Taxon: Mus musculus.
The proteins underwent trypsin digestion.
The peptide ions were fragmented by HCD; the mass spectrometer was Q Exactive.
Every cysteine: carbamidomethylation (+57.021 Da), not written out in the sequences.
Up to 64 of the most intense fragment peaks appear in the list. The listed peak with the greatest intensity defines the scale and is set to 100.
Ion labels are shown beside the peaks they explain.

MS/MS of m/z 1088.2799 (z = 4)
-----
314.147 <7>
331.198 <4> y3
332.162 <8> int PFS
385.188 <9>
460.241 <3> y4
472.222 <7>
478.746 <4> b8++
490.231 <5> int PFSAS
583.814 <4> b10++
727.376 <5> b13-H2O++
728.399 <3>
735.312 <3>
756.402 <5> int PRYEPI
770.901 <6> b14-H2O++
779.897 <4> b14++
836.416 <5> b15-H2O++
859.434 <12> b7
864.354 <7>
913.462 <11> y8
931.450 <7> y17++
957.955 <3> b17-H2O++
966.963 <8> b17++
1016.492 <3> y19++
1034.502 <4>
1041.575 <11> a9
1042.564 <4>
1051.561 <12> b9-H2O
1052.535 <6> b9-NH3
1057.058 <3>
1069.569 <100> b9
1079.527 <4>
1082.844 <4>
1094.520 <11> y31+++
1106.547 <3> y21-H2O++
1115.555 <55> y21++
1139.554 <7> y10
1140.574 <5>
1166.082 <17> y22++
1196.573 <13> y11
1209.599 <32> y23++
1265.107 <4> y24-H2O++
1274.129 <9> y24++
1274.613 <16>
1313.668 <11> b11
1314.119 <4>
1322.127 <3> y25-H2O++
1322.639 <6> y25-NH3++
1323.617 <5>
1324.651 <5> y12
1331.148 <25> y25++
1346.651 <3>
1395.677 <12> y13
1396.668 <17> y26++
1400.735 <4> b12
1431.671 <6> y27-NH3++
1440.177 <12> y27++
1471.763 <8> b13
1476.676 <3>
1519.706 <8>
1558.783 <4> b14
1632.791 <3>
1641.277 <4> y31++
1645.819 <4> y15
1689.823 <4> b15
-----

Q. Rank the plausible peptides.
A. EALPRYEPIPFSASMNESTPTGITDHIAQGPEPNLEESPK
Reliability: 0.99

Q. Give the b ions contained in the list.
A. b7, b8, b9, b10, b11, b12, b13, b14, b15 and b17.

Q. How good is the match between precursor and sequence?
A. +2.5 ppm, based on a calculated m/z of 1088.2772.

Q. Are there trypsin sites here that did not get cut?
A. The enzyme failed to cut after R5, giving a count of 1.

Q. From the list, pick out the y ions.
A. y3, y4, y8, y10, y11, y12, y13, y15, y17, y19, y21, y22, y23, y24, y25, y26, y27 and y31.